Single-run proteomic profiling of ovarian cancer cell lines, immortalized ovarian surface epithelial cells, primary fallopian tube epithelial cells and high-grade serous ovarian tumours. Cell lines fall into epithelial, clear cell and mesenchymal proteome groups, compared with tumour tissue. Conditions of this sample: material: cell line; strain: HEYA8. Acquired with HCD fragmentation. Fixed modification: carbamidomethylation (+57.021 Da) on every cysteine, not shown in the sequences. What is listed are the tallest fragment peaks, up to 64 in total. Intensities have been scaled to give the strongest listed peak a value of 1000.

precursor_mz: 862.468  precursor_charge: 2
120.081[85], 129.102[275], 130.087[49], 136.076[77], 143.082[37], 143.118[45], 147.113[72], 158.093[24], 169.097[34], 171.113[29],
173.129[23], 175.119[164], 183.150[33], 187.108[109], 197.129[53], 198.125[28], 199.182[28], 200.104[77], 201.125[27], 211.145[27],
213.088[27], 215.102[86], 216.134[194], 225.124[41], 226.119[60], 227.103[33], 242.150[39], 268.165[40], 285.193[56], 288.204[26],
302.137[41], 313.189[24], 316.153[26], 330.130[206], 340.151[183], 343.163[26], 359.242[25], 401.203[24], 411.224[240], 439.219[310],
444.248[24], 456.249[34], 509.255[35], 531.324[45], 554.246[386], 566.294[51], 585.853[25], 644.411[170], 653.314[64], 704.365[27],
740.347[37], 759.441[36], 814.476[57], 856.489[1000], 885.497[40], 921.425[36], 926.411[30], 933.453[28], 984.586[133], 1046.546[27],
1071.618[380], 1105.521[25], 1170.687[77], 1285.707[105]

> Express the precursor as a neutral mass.
The neutral mass is 1722.921 Da, from (m/z − 1.00728) × 2.

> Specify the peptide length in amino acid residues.
16 amino acid residues.

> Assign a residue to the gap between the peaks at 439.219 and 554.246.
The separation is 115.027, consistent with aspartate (D) at residue mass 115.027.

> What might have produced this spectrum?
* (-17.03)-QIDVDVSKPDLTAALR (0.99)

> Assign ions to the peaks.
int AA (143.082) | y1-NH3 (158.093) | int VS-H2O (169.097) | y1 (175.119) | int VS (187.108) | a2 (197.129) | int SK-H2O (198.125) | int PD (213.088) | int DV (215.102) | int SK (216.134) | b2 (225.124) | y2 (288.204) | int DVS (302.137) | int SKP (313.189) | int DVD (330.130) | b3 (340.151) | y3 (359.242) | int VDVS (401.203) | a4 (411.224) | b4 (439.219) | y5 (531.324) | b5 (554.246) | y11²⁺ (585.853) | y6 (644.411) | b6 (653.314) | b7 (740.347) | y7 (759.441) | y8 (856.489) | y9 (984.586) | y10 (1071.618) | y11 (1170.687) | y12 (1285.707)